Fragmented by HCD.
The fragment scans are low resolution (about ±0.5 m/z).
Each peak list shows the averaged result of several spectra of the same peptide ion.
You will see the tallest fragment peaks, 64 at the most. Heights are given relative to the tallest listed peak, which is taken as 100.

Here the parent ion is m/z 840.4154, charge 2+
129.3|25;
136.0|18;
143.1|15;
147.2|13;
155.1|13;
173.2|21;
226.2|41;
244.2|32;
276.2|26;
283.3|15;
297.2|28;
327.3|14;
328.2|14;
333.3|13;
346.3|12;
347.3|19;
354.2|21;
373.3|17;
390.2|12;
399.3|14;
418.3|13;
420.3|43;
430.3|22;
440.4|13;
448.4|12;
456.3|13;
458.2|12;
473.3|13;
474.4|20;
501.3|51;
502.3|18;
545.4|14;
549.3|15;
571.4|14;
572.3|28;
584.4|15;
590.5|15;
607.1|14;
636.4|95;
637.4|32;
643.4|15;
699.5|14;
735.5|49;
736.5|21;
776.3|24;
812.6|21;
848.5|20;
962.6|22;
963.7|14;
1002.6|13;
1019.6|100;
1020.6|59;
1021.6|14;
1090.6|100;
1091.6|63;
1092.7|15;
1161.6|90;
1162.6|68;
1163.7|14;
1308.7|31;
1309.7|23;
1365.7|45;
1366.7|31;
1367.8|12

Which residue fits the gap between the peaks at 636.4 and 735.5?
Measured gap 99.1 versus residue mass 99.1: a match to valine (V).

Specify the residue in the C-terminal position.
K (lysine).

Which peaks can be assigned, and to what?
1090.6 y11, 1019.6 y10, 636.4 y6, 1161.6 y12, 1162.6 y12 isotope, 1091.6 y11 isotope, 1020.6 y10 isotope, 501.3 b6-H2O, 735.5 y7, 1365.7 y14, 420.3 y4, 226.2 b3-H2O, 637.4 y6 isotope, 244.2 b3, 1366.7 y14 isotope, 1308.7 y13, 297.2 b4-H2O, 572.3 b7-H2O, 276.2 y2, 1309.7 y13 isotope, 962.6 y9, 736.5 y7 isotope, 354.2 b5-H2O, 848.5 y8, 502.3 b6-H2O isotope, 143.1 b2, 590.5 b7, 549.3 y5, 643.4 b8-H2O, 963.7 y9 isotope, 147.2 y1, 333.3 y3

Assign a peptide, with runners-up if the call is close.
AATAGFAAGNIVSESGEK
Probability correct: 0.99

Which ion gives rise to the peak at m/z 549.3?
It is y5 at m/z 549.3: the last 5 residues (ESGEK), charge 1+.

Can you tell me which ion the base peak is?
At m/z 1090.6 the ion is y11, which denotes the last 11 residues (AGNIVSESGEK), charge 1+.